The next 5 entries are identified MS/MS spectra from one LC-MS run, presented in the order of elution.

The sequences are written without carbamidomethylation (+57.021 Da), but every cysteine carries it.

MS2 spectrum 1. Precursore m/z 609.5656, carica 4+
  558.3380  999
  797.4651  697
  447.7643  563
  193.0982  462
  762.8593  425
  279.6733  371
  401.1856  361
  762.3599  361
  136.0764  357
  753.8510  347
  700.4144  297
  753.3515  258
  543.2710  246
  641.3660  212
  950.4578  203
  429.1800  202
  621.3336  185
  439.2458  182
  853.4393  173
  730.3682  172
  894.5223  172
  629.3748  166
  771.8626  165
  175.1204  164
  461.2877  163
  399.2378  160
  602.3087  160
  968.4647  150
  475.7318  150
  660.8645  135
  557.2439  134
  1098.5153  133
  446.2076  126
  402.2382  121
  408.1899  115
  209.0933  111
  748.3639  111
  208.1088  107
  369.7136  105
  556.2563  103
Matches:
1) QPGYQPPNPHPGPSSPPAAPASKR, 0.90
Interpreted peaks:
558.3380,y_5
797.4651,y_8
447.7643,y_9 2+
762.8593,b_15-NH3 2+
279.6733,y_5 2+
762.3599,b_15-H2O 2+
136.0764,Y immonium
700.4144,y_7
543.2710,int. PPNPH
429.1800,b_4-NH3
621.3336,y_19 3+
439.2458,y_9-NH3 2+
894.5223,y_9
629.3748,y_6
175.1204,y_1
461.2877,y_4
399.2378,y_8 2+
557.2439,b_5-NH3
1098.5153,b_10-H2O
446.2076,b_4
209.0933,b_2-NH3
208.1088,b_2-H2O
556.2563,b_5-H2O

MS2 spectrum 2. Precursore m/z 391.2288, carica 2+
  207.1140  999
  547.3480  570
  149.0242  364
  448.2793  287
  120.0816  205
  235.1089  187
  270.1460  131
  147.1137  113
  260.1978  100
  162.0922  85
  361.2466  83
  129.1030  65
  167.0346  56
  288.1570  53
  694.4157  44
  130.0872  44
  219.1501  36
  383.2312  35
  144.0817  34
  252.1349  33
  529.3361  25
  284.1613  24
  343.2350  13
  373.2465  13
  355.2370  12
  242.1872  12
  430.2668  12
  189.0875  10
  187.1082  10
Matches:
1) SFVSTLK, 0.99
Interpreted peaks:
207.1140,a_2
547.3480,y_5
448.2793,y_4
120.0816,F immonium
235.1089,b_2
270.1460,int. VST-H2O
147.1137,y_1
260.1978,y_2
361.2466,y_3
129.1030,y_1-H2O
288.1570,int. VST
694.4157,y_6
130.0872,y_1-NH3
529.3361,y_5-H2O
343.2350,y_3-H2O
242.1872,y_2-H2O
430.2668,y_4-H2O
189.0875,int. ST
187.1082,int. VS

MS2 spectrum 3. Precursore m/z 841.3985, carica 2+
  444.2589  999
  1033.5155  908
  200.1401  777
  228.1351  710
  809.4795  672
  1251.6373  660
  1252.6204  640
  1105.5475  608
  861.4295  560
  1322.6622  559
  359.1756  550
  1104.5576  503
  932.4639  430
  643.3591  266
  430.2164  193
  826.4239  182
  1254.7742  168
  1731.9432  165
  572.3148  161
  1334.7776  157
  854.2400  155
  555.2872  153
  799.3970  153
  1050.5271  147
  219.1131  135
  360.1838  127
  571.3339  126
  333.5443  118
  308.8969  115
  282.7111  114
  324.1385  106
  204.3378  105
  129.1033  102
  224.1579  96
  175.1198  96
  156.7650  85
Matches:
1) NLMAFATASMAQPATR selected as M+1, 0.90
Interpreted peaks:
444.2589,y_4
1033.5155,y_10
200.1401,a_2
228.1351,b_2
1251.6373,y_12
861.4295,y_8
1322.6622,y_13
359.1756,b_3
1104.5576,y_11
932.4639,y_9
643.3591,y_6
430.2164,b_4
572.3148,y_5
555.2872,y_5-NH3
219.1131,int. AF
175.1198,y_1

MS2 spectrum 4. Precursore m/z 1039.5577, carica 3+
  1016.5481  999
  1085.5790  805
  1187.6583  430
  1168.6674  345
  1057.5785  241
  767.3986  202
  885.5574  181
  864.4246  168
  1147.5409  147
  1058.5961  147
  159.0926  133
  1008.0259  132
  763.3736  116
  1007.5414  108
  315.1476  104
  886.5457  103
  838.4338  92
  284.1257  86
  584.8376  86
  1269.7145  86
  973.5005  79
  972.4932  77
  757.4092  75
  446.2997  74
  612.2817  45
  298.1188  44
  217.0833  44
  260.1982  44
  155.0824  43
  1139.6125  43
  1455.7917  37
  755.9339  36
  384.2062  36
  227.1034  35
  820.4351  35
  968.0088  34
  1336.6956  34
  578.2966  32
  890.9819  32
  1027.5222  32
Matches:
1) SVREVWQSLPPGPTQGQTPGEPAASLSVLK, 0.90
Interpreted peaks:
1016.5481,y_21 2+
1085.5790,b_9
1168.6674,y_12
885.5574,y_9
159.0926,W immonium
1008.0259,y_21-NH3 2+
1007.5414,y_21-H2O 2+
315.1476,int. WQ
284.1257,int. PGE
584.8376,y_12 2+
1269.7145,y_13
973.5005,b_8 iso1
972.4932,b_8
757.4092,b_6
446.2997,y_4
260.1982,y_2
155.0824,int. PG
227.1034,int. EP
968.0088,y_20 2+
1336.6956,b_12
578.2966,int. PPGPTQ
890.9819,y_18 2+

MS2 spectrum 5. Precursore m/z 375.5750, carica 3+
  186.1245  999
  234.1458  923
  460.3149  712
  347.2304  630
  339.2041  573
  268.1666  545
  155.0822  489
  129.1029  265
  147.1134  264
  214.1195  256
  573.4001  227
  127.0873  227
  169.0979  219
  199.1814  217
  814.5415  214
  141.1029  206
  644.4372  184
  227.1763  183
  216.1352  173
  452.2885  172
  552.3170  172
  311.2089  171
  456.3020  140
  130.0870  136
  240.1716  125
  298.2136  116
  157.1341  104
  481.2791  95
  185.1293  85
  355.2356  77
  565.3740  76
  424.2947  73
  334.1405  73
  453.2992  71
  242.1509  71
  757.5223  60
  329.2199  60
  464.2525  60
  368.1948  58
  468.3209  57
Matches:
1) NVPGLAILLSK, 0.99
Interpreted peaks:
186.1245,a_2
234.1458,y_2
460.3149,y_4
347.2304,y_3
339.2041,int. PGLA
268.1666,int. PGL
155.0822,int. PG
129.1029,y_1-H2O
147.1134,y_1
214.1195,b_2
573.4001,y_5
127.0873,int. PG-CO
199.1814,int. IL-CO
814.5415,y_8
644.4372,y_6
227.1763,int. IL
216.1352,y_2-H2O
452.2885,int. PGLAI
552.3170,b_6
456.3020,y_9 2+
130.0870,y_1-NH3
298.2136,int. LAI
157.1341,int. LA-CO
481.2791,b_5
185.1293,int. LA
355.2356,int. GLAI
565.3740,int. PGLAIL
242.1509,int. GLA
757.5223,y_7
329.2199,y_3-H2O
464.2525,b_5-NH3
368.1948,b_4

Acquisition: Sample organism: Homo sapiens. Digestion enzyme: trypsin. MS/MS fragmentation: HCD.